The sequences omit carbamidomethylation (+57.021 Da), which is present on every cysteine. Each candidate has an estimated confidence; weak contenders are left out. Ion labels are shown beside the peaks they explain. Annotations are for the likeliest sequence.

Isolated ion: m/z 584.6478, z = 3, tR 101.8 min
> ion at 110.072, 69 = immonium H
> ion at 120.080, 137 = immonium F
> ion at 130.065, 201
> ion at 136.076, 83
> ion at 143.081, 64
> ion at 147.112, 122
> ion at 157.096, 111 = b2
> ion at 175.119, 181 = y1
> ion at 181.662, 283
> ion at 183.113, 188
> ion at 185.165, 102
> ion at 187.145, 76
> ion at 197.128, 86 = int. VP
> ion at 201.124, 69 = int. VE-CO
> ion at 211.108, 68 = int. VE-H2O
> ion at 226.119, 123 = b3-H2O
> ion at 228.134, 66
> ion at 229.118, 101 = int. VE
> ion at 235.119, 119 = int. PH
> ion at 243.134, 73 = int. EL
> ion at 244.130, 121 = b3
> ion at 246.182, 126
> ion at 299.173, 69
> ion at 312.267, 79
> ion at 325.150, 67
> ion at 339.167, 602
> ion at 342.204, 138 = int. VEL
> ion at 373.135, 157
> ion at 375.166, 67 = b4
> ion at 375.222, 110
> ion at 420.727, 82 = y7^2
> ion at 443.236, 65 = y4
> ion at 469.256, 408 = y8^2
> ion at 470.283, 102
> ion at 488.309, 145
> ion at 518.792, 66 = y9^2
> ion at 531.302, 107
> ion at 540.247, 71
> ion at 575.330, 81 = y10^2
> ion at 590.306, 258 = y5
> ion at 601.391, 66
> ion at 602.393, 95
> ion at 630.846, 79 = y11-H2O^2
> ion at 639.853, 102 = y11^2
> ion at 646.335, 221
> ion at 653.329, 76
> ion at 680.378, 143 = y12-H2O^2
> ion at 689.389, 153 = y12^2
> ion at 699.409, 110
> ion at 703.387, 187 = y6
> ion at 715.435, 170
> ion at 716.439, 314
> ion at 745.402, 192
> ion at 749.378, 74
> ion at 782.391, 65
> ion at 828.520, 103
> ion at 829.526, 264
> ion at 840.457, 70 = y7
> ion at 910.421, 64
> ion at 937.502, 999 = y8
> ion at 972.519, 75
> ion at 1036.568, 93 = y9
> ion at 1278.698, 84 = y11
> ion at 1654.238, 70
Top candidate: VGSMVELVPHLFGPNR (confident)
Elemental formula: C79H126N22O21S | Precursor mass error: +1.5 ppm | Matched intensity: 48% | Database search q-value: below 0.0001 | Precursor neutral mass: 1750.922 Da
Another precursor seems to contribute: EPNAQIEQVVDLWGR [z=3] - 531.302 = y4 | 646.335 = y5 | 653.329 = b6 | 745.402 = y6

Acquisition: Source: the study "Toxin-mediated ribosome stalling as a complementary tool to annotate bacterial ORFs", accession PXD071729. Species: Mycobacterium tuberculosis H37Rv. Digest: trypsin. Tandem mass spectra were obtained on Orbitrap Eclipse.